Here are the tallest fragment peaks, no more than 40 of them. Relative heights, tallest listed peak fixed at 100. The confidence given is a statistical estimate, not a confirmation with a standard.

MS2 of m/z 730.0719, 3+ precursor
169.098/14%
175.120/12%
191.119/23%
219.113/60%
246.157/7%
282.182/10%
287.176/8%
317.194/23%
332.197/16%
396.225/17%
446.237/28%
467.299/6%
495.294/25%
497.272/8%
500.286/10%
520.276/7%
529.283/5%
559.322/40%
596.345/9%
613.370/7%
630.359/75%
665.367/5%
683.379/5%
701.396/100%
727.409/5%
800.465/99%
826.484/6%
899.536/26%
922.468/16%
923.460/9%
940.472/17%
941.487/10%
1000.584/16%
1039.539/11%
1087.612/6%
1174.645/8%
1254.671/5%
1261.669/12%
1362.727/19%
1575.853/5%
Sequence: FAIPAINVTSSSTVVAALEAAR (confident)
Calculated monoisotopic mass: 2187.1899 Da; Error: +1.8 ppm; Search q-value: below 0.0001; Taxon: Gibberella zeae; Precursor neutral mass: 2187.194 Da
Annotated peaks: int. PA 169.10; y1 175.12; a2 191.12; b2 219.11; y2 246.16; int. AIP 282.18; y3 317.19; b3 332.20; int. PAIN 396.23; y4 446.24; int. PAINV 495.29; b5 500.29; y5 559.32; int. PAINVT 596.35; b6 613.37; y6 630.36; y7-H2O 683.38; y7 701.40; b7 727.41; y8 800.47; b8 826.48; y9 899.54; y10 1000.58; y11 1087.61; y12 1174.65; y13 1261.67; y14 1362.73

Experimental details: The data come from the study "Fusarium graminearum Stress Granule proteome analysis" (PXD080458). Organism: Fusarium graminearum. Recorded for this sample: extract: stress granule-enriched fraction. The peptides come from proteins digested with trypsin. The data come from Q Exactive.